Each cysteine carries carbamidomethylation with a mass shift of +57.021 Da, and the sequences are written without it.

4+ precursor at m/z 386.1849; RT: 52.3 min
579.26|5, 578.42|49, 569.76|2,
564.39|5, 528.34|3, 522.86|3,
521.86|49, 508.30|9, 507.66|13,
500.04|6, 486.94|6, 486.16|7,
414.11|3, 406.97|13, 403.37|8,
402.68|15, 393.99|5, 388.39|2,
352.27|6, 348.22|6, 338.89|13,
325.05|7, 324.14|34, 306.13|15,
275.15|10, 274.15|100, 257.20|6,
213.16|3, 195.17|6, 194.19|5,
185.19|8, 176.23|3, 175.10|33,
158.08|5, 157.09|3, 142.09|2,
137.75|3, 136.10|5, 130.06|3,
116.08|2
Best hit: not identified

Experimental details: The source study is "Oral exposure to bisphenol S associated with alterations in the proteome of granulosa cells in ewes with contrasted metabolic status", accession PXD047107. The sample derives from Ovis aries. Experimental condition: strain: Ile-de-France; material: granulosa cells from preovulatory follicles; fraction: gel band 1. Peptides were generated by digestion with trypsin. Analysis was carried out on LTQ Orbitrap Velos. Fragment masses are of low resolution, good to about 0.5 m/z.